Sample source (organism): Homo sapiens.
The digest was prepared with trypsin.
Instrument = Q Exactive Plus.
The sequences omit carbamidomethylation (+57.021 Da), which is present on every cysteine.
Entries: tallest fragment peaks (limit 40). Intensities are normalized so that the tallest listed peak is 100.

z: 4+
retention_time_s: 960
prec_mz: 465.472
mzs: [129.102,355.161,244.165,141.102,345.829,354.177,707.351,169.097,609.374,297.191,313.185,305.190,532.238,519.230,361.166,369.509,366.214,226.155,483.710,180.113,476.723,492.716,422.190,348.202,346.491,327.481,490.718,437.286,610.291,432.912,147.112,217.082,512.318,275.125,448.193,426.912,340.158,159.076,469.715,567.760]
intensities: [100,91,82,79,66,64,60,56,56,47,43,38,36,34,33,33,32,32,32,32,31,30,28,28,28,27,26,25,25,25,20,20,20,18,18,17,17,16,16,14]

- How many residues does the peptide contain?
  The peptide has 17 residues.

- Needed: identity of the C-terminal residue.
  It is lysine (K).

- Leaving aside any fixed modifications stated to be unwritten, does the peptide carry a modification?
  Yes. Present: phosphorylation on S15.

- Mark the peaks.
  y1 147.11, y2 244.17, y5 610.29, y6 707.35, y6^2 354.18, b2 169.10, b8^2 422.19, b9^2 490.72, b9^3 327.48, b10^3 361.17, y1-H2O 129.10, y2-H2O 226.16, y3-H3PO4 313.19, y5-H3PO4 512.32, y6-H3PO4 609.37, y6-H3PO4^2 305.19, b10-H2O^2 532.24, b11-H2O^2 567.76, a2 141.10, AS internal 159.08, SE internal 217.08, HH internal 275.13, PAK internal 297.19

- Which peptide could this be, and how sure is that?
  PASESPHHHTAPAKS[Phospho]PK, 0.99

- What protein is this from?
  Cystathionine beta-synthase (CBS, P35520), residues 59 to 75.

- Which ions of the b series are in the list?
  b2, b8, b9 and b10.

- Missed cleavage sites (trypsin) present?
  Missed sites: 1, after K14.